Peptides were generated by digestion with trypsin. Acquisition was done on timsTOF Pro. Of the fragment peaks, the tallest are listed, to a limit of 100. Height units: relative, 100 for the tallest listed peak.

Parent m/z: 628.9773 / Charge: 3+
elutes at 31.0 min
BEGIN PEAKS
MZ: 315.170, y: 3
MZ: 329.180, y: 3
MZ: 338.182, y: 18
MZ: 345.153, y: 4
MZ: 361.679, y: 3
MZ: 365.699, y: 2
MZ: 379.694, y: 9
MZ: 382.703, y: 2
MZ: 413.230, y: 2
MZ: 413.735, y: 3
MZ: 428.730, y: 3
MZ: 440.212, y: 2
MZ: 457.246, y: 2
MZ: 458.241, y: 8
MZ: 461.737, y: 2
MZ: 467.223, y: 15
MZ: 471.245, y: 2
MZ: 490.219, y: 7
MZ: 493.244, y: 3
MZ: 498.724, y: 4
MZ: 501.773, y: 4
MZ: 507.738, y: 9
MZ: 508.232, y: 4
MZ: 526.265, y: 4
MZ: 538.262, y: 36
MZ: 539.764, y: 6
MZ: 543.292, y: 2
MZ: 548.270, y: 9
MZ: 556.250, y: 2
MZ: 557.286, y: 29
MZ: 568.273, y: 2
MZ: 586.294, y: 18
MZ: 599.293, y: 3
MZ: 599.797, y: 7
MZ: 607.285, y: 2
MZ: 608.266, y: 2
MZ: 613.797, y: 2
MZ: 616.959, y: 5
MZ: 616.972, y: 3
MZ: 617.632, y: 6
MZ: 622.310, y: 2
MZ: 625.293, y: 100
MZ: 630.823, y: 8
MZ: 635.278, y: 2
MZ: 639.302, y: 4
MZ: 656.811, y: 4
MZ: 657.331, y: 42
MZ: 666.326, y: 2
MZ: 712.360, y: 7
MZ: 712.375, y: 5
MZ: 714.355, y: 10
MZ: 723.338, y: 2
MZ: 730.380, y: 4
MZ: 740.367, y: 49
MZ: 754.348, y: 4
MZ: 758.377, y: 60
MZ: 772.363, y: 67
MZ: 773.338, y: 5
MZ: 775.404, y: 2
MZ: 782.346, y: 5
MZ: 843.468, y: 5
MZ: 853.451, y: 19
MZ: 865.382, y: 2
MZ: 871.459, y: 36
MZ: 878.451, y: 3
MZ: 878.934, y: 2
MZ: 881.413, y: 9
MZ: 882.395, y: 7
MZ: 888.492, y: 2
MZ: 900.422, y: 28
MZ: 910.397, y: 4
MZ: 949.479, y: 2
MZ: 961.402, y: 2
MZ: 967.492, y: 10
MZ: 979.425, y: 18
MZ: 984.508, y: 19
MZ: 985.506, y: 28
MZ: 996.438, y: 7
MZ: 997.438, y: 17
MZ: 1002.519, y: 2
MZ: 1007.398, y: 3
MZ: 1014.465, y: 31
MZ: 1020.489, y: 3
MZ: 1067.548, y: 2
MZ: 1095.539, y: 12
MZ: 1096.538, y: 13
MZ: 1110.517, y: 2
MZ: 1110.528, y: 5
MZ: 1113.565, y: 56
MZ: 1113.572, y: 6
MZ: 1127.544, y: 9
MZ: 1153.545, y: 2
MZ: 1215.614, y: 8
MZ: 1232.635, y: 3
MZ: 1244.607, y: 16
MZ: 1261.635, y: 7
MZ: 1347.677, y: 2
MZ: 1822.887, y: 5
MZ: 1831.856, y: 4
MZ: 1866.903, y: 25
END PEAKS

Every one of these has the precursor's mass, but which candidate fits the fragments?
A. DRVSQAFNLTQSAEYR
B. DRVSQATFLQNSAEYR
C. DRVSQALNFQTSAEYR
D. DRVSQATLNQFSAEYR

D

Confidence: 99%
Matched peaks: 329.18: int TLN; 338.18: y2+; 379.69: b7++; 458.24: b4+; 467.22: y3+; 498.72: y8-H2O++; 507.74: y8++; 538.26: y4+; 557.29: b10++; 586.29: b5+; 607.29: y5-H2O+; 608.27: y5-NH3+; 622.31: b11-NH3++; 625.29: y5+; 630.82: b11++; 657.33: b6+; 714.36: y12++; 730.38: a7+; 740.37: b7-H2O+; 754.35: y6-H2O+; 758.38: b7+; 772.36: y6+; 843.47: a8+; 853.45: b8-H2O+; 871.46: b8+; 900.42: y7+; 967.49: b9-H2O+; 985.51: b9+; 997.44: y8-NH3+; 1014.47: y8+; 1096.54: b10-NH3+; 1110.52: y9-NH3+; 1113.57: b10+; 1127.54: y9+; 1347.68: b12+